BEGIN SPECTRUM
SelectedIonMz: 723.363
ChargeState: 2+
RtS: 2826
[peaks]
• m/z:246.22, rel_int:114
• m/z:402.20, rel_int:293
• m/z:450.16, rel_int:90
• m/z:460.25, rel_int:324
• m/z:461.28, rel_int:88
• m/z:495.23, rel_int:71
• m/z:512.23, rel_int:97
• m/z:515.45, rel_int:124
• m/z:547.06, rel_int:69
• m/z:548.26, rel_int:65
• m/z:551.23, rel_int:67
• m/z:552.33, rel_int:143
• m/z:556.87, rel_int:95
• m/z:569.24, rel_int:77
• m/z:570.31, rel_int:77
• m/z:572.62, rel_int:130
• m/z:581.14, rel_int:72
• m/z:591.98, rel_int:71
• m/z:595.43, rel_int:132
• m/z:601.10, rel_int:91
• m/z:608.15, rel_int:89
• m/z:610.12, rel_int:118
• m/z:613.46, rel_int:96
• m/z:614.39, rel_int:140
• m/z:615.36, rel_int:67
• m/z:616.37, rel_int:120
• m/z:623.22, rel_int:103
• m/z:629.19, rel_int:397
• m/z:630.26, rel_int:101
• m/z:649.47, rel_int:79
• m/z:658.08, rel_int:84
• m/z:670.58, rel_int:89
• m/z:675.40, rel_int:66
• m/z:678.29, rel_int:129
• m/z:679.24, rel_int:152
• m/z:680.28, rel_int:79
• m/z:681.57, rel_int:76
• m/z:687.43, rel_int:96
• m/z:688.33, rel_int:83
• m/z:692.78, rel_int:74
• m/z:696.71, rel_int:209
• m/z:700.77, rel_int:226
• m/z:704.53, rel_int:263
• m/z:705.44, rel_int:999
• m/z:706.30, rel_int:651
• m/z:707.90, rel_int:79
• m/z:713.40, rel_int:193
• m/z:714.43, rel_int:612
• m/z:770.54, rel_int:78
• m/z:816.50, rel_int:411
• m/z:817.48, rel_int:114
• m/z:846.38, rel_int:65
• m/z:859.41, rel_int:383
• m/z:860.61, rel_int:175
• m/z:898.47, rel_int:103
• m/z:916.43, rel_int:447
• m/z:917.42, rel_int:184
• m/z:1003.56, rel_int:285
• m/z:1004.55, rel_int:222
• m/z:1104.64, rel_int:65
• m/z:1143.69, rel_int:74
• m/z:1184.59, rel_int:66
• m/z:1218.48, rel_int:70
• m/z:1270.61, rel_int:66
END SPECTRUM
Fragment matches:
y2 +AR: 246.22
y4 +GV: 402.20
y5 +I: 515.45
y6 +C[Carbamidomethyl]: 675.40
y8 +PS: 859.41
y9 +G: 916.43
y10 +S: 1003.56
y11 +T: 1104.64
y13 +GG: 1218.48
y9-H2O: 898.47
b6-H2O: 512.23
b7-H2O: 569.24
b7-NH3: 570.31
prec-H2O^2: 714.43
y8 isotope: 860.61
y9 isotope: 917.42
y10 isotope: 1004.55
Plausible peptides:
1) LNGGTSGPSC[Carbamidomethyl]IGVAR [0.99]
Theoretical neutral mass: 1444.7093 Da; Share of listed intensity explained: 32%; Backbone bonds with an ion: 9 of 14; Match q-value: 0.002; Protein: Uncharacterized protein (MXAN_6641, Q1CXW5); Location: 213-227; Species: Myxococcus xanthus; Measured neutral mass: 1444.711 Da

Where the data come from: The specimen is from Myxococcus xanthus DK 1622. The sample: strain: DK1622; material: colony cells from interaction zone; medium: CTT agar (1.5%); pairing: wild type with wild type (non-boundary); genotype: wild type. Digestion: trypsin. MS instrument: LTQ Orbitrap Velos | fragmentation: CID. MS2 resolution: low (0.5 m/z tolerance).